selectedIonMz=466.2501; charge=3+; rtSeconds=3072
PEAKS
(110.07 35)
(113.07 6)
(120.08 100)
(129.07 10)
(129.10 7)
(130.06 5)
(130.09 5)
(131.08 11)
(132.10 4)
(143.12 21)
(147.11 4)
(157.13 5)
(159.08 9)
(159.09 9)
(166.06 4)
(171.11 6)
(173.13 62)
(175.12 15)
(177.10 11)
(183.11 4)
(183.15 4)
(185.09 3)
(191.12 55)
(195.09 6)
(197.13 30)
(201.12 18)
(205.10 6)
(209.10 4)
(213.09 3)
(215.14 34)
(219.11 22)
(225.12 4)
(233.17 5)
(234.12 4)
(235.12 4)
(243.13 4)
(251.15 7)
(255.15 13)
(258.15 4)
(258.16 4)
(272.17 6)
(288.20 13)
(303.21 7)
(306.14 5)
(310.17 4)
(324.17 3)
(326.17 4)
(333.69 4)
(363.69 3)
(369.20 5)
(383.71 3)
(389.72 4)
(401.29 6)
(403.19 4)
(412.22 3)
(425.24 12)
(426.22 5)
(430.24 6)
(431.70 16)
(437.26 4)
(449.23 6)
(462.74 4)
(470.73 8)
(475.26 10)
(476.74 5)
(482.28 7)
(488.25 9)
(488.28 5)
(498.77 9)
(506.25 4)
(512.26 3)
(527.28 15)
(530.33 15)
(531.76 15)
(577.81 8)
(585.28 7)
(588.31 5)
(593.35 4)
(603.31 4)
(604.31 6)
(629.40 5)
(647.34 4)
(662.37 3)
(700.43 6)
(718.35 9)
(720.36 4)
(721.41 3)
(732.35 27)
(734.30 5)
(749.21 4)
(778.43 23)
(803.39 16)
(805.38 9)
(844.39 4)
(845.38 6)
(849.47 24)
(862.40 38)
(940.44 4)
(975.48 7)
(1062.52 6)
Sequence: EITGFAGQRPHAL (prob. 0.99)
Mods: none
Elemental formula: C62H97N19O18
Theoretical neutral mass: 1395.7259 Da
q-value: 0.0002
Precursor neutral mass: 1395.728 Da
Specificity: one end was not made by the enzyme
Stretches of unproven order: E1-I2, R9-A12
Labelled peaks: 110.07 Imm-H | 120.08 Imm-F | 132.10 y1 | 215.14 a2 | 225.12 b2-H2O | 243.13 b2 | 306.14 int. TGF | 326.17 b3-H2O | 389.72 y7^2 | 425.24 y8^2 | 498.77 y9^2 | 527.28 y10^2 | 577.81 y11^2 | 593.35 y5 | 721.41 y6 | 778.43 y7 | 849.47 y8

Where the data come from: The sample was obtained from Dehalobacter restrictus. Peptides were produced with trypsin as the protease. Acquisition details: instrument Orbitrap Exploris 480, fragmentation HCD.